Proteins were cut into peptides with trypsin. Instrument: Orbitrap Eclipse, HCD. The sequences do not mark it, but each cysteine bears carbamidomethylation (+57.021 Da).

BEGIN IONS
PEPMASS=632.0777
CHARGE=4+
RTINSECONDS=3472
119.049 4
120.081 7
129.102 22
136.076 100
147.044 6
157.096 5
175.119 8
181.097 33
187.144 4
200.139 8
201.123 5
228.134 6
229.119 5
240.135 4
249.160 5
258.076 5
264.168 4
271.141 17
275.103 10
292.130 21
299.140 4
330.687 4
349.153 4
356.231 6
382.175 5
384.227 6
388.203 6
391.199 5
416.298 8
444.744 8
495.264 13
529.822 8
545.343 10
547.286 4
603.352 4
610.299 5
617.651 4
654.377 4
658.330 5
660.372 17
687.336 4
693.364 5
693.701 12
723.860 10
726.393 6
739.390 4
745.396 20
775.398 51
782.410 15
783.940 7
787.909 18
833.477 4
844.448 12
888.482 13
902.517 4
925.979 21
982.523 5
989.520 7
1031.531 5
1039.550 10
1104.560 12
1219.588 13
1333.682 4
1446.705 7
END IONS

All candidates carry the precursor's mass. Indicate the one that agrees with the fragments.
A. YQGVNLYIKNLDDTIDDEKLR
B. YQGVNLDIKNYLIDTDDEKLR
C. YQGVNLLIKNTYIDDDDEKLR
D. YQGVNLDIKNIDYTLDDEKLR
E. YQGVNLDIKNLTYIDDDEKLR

Option A. Compare the matched b and y ions: 27 for A, 17 for B, 16 for C, 20 for D and 16 for E.

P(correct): 99%
Matched peaks: {"129.102": "internal GV-CO", "136.076": "Imm-Y", "157.096": "internal GV", "175.119": "y1", "200.139": "y3-NH3²⁺", "201.123": "internal LD-CO", "228.134": "internal NL", "229.119": "internal LD", "264.168": "y4-H2O²⁺", "271.141": "internal GVN", "275.103": "b2-NH3", "292.130": "b2", "330.687": "y5²⁺", "349.153": "b3", "356.231": "internal IKN", "384.227": "internal GVNL", "388.203": "y6²⁺", "391.199": "internal NLY", "416.298": "y3", "444.744": "y7²⁺", "495.264": "y8²⁺", "545.343": "y4", "610.299": "y10²⁺", "617.651": "y15³⁺", "658.330": "b6-NH3", "660.372": "y5", "693.364": "y17³⁺", "693.701": "y17³⁺+i", "723.860": "y12²⁺", "726.393": "y18³⁺", "745.396": "y19³⁺", "775.398": "y6", "787.909": "y13²⁺", "844.448": "y14²⁺", "888.482": "y7", "925.979": "y15²⁺", "982.523": "y16²⁺", "989.520": "y8", "1039.550": "y17²⁺", "1104.560": "y9", "1219.588": "y10", "1446.705": "y12"}